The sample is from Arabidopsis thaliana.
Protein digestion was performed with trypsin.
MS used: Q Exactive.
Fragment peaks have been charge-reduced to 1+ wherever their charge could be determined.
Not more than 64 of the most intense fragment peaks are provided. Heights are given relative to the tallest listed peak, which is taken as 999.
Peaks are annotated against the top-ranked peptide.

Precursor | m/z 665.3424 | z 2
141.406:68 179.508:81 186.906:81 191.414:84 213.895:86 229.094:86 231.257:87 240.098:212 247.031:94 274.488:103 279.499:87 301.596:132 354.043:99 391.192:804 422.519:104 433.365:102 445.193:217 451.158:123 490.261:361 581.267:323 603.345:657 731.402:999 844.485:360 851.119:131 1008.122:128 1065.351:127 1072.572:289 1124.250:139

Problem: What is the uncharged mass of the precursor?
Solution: The value is 1328.670 Da, the product of (m/z − 1.00728) and 2.

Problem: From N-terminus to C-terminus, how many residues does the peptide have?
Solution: 11 residues long.

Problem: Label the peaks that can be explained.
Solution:
y3 +SER: 391.192
y4 +V: 490.261
y5 +L: 603.345
y6 +Q: 731.402
y7 +L: 844.485
y9 +NN: 1072.572
b2-18: 240.098
b5-18: 581.267
int(NN): 229.094

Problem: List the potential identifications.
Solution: EQNNLQLVSER
Reliability: very strong

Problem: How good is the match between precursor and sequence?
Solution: By calculation the m/z is 665.3415, which means an error of +1.4 ppm.

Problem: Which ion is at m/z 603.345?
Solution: The peak at m/z 603.345 is assigned to y5, which represents the last 5 residues (LVSER), charge 1+.